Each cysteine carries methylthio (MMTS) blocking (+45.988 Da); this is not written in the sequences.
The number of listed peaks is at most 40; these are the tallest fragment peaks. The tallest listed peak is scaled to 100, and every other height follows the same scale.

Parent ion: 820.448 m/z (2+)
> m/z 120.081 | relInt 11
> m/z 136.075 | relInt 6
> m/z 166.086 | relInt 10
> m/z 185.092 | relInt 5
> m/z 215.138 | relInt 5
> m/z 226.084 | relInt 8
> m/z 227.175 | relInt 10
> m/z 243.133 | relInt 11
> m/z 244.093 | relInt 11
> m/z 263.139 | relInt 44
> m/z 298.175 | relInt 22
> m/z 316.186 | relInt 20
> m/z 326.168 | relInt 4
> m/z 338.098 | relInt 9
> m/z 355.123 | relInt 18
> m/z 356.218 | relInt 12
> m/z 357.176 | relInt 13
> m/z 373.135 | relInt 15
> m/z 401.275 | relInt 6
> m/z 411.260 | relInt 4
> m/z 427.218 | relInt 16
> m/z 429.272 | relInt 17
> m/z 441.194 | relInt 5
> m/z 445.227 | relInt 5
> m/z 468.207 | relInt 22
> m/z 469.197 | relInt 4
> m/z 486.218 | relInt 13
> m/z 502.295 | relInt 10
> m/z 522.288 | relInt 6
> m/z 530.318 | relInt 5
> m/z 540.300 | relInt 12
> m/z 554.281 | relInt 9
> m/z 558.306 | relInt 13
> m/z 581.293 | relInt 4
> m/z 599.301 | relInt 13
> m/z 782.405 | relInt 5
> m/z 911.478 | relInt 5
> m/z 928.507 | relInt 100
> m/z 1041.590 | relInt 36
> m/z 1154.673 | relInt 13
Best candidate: ENELLLPSELNQLK
Estimated probability: 90%
Lower-ranked matches: none found
Molecular formula: C72H122N18O25
Theoretical neutral mass: 1638.8829 Da
Intensity explained: 66%
Cleavages seen: 6 of 13
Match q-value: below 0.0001
Protein match: DNA-directed RNA polymerase III subunit RPC3 (RPC82, P32349)
Position in protein: 615-628
Species: Saccharomyces cerevisiae
Residues the ladder does not order: E1-N2, P7-L10, N11-K14
Matched peaks:
mz,ion
502.295,y4
928.507,y8
1041.590,y9
1154.673,y10
244.093,b2
373.135,b3
486.218,b4
599.301,b5
911.478,y8-NH3
226.084,b2-H2O
355.123,b3-H2O
468.207,b4-H2O
581.293,b5-H2O
185.092,internal PS
215.138,internal EL-CO
227.175,internal LL
243.133,internal EL
298.175,internal LPS
356.218,internal ELL
357.176,internal NEL
411.260,internal LLPS
427.218,internal LPSE

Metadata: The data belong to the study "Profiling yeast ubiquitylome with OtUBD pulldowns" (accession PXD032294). Taxon: Saccharomyces cerevisiae. The proteins had been digested by trypsin. Instrument = Q Exactive.